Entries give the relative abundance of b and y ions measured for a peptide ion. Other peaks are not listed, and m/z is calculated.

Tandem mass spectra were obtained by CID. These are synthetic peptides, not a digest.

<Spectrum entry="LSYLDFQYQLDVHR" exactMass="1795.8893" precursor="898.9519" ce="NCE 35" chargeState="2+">
<masses>312.178 364.187 411.246 477.271 526.273 529.773 592.298 603.307 639.357 660.820 717.362 739.366 767.416 798.894 811.896 842.410 867.425 930.479 1030.488 1058.538 1158.547 1205.606 1271.631 1320.633 1386.658 1433.717 1485.726 1596.781 1622.785</masses>
<heights>15 7 34 7 44 2 15 11 45 14 26 8 60 54 2 20 23 100 11 55 13 77 11 64 12 9 6 2 16</heights>
<assignment>"y2" "b3" "y3" "b4" "y4" "y8²⁺" "b5" "y9²⁺" "y5" "y10²⁺" "y11²⁺" "b6" "y6" "y12²⁺" "b13²⁺" "y13²⁺" "b7" "y7" "b8" "y8" "b9" "y9" "b10" "y10" "b11" "y11" "b12" "y12" "b13"</assignment>
</Spectrum>

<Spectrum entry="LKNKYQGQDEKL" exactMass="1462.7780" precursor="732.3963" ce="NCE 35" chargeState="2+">
<masses>242.186 260.197 356.229 388.227 389.239 484.324 490.738 504.266 538.280 554.785 602.801 611.807 632.325 647.388 666.849 675.854 689.346 775.446 817.405 960.526 980.468 1075.553 1108.563 1204.596 1222.606</masses>
<heights>1 2 2 5 19 17 1 5 8 4 20 17 3 12 100 35 22 3 4 10 15 31 5 21 11</heights>
<assignment>"b2" "y2" "b3" "b6²⁺" "y3" "b4" "y8²⁺" "y4" "b9²⁺" "y9²⁺" "b10²⁺" "y10²⁺" "y5" "b5" "b11²⁺" "y11²⁺" "y6" "b6" "y7" "b8" "y8" "b9" "y9" "b10" "y10"</assignment>
</Spectrum>

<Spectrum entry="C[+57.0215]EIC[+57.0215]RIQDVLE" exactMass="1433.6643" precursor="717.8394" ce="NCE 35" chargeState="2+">
<masses>261.145 290.081 360.152 360.213 403.165 416.694 436.745 475.240 480.723 538.237 563.195 587.771 603.298 637.824 644.313 719.296 832.380 872.484 960.439 1032.514 1075.466 1145.598 1174.534 1274.641 1287.618</masses>
<heights>14 2 2 2 3 1 1 5 3 26 2 100 6 1 86 1 11 3 20 4 7 3 38 1 2</heights>
<assignment>"y2" "b2" "b5²⁺" "y3" "b3" "b6²⁺" "y7²⁺" "y4" "b7²⁺" "b8²⁺" "b4" "b9²⁺" "y5" "y10²⁺" "b10²⁺" "b5" "b6" "y7" "b7" "y8" "b8" "y9" "b9" "y10" "b10"</assignment>
</Spectrum>

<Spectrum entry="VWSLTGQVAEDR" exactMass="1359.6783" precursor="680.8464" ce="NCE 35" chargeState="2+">
<masses>286.155 290.146 359.180 373.187 387.691 419.188 438.215 486.271 490.226 538.273 587.319 589.294 631.312 644.340 717.353 772.399 774.374 871.467 875.422 942.504 988.506 1071.547 1075.538 1186.574 1261.617</masses>
<heights>28 11 1 17 3 23 1 4 35 5 16 24 9 6 13 7 75 20 61 15 20 10 100 3 1</heights>
<assignment>"b2" "y2" "y6²⁺" "b3" "y7²⁺" "y3" "y8²⁺" "b4" "y4" "y10²⁺" "b5" "y5" "y11²⁺" "b6" "y6" "b7" "y7" "b8" "y8" "b9" "y9" "b10" "y10" "b11" "y11"</assignment>
</Spectrum>

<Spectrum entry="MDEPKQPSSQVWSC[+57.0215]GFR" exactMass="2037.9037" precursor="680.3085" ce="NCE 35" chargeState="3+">
<masses>247.075 270.123 301.136 313.639 322.187 365.165 376.117 379.209 406.679 413.692 456.213 457.208 473.170 500.724 520.243 539.240 563.759 564.753 601.265 607.275 614.287 626.271 655.801 707.327 719.830 729.324 750.843 783.878 812.351 826.376 830.858 832.404 859.369 896.925 911.419 913.408 932.903 954.439 1000.440 1039.478 1126.510 1128.499 1213.542 1227.567 1310.595 1413.647</masses>
<heights>6 1 1 1 3 1 12 9 15 2 7 3 2 5 4 16 8 31 8 2 90 42 14 12 1 10 14 1 100 1 6 25 3 11 18 7 8 14 5 4 4 9 1 9 1 1</heights>
<assignment>"b2" "y4²⁺" "b5²⁺" "y5²⁺" "y2" "b6²⁺" "b3" "y3" "y6²⁺" "b7²⁺" "y7²⁺" "b8²⁺" "b4" "b9²⁺" "y8²⁺" "y4" "y9²⁺" "b10²⁺" "b5" "y10²⁺" "b11²⁺" "y5" "y11²⁺" "b12²⁺" "y12²⁺" "b6" "b13²⁺" "y13²⁺" "y6" "b7" "b14²⁺" "y14²⁺" "b15²⁺" "y15²⁺" "y7" "b8" "b16²⁺" "y16²⁺" "b9" "y8" "y9" "b10" "y10" "b11" "y11" "b12"</assignment>
</Spectrum>

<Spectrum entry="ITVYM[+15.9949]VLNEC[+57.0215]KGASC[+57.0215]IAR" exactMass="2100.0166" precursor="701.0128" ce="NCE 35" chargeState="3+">
<masses>215.139 246.156 260.139 314.207 339.174 359.240 431.732 477.271 511.747 519.271 576.268 606.303 624.306 633.290 677.340 684.339 689.832 723.375 734.361 739.366 748.368 791.884 812.884 836.459 862.456 871.899 894.416 928.441 950.502 963.960 1022.487 1079.544 1151.530 1239.575 1265.573 1367.670 1495.728</masses>
<heights>4 1 1 2 1 2 7 3 10 5 10 15 11 37 10 22 50 4 20 30 9 5 23 8 11 6 100 4 7 4 1 2 1 3 1 1 1</heights>
<assignment>"b2" "y2" "y4²⁺" "b3" "y6²⁺" "y3" "y8²⁺" "b4" "y9²⁺" "y4" "y10²⁺" "y5" "b5" "y11²⁺" "y6" "b11²⁺" "y12²⁺" "b6" "y7" "y13²⁺" "b13²⁺" "b14²⁺" "y14²⁺" "b7" "y8" "b15²⁺" "y15²⁺" "b16²⁺" "b8" "b17²⁺" "y9" "b9" "y10" "b10" "y11" "b11" "b13"</assignment>
</Spectrum>